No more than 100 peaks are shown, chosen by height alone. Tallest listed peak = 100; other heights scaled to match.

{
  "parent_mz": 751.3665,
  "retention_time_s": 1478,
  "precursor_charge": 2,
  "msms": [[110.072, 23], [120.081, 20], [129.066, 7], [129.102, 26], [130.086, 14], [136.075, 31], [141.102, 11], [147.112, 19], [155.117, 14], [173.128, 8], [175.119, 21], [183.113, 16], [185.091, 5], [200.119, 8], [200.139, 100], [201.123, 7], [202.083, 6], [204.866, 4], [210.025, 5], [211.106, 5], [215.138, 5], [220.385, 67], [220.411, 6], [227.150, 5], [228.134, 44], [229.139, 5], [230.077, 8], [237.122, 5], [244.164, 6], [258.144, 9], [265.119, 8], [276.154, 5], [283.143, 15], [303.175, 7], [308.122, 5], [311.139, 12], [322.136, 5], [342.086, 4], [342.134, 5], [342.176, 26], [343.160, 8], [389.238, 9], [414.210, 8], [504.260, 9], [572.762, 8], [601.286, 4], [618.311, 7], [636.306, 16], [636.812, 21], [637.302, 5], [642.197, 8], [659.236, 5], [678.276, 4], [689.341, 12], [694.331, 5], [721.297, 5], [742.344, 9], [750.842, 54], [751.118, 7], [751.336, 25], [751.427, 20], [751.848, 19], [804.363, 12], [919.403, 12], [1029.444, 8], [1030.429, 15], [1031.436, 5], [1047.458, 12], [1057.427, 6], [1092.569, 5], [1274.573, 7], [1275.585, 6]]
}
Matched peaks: 147.112 y1+ | 276.154 y2+ | 389.238 y3+ | 504.260 y4+ | 618.311 y5+ | 689.341 y6+ | 804.363 y7+ | 919.403 y8+ | 1047.458 y9+ | 1274.573 y11+ | 694.331 y12++ | 228.134 b2+ | 342.176 b3+ | 129.102 y1-H2O+ | 130.086 y1-NH3+ | 258.144 y2-H2O+ | 601.286 y5-NH3+ | 1029.444 y9-H2O+ | 1030.429 y9-NH3+ | 211.106 b2-NH3+ | 200.139 a2+ | 742.344 precursor-H2O++ | 202.083 ND-CO internal | 230.077 ND internal | 343.160 NDL internal | 229.139 b2+ M+1 | 1031.436 y9-NH3+ M+1 | 1275.585 y11+ M+1
Shortlist: {"NINIQDDANDLEK": "90%"}
Mods: none
Formula: C61H100N18O26
Monoisotopic mass: 1500.7056 Da
Precursor mass error: +8.5 ppm
Backbone bonds with an ion: 12 of 12
Protein: FACT complex subunit SSRP1 (PF3D7_1441400, Q8IL56)
Position in protein: 436-448
Order taken from the database: none

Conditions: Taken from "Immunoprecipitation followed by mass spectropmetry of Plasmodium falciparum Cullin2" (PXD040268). This one is from Plasmodium falciparum 3D7. Conditions of this sample: material: asexual blood-stage parasites (saponin-isolated); genotype: PfCullin-2-cDDHA knock-in (HA-tagged); treatment: bait PfCullin-2-HA; extract: anti-HA immunoprecipitate. Digest: trypsin. Measured on Q Exactive HF (HCD).